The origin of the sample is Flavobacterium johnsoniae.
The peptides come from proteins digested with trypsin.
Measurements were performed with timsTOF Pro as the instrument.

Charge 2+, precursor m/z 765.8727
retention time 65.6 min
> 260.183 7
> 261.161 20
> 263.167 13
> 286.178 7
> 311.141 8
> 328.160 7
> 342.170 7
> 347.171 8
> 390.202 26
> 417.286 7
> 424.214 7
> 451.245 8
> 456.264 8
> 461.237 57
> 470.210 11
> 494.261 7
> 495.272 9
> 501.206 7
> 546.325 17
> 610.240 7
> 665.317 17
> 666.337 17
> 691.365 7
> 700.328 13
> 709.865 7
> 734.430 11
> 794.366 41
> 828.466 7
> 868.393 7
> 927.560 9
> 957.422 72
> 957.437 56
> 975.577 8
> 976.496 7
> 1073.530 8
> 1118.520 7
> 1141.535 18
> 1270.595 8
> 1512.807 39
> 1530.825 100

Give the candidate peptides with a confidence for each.
1. FIEAIYEGDFAQK	firm, 99%

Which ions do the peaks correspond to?
261.16 is b2, 347.17 is internal FAQ, 390.20 is b3, 461.24 is b4, 470.21 is y8-H2O²⁺, 665.32 is y6, 794.37 is y7, 957.44 is y8, 1141.54 is y10, 1270.60 is y11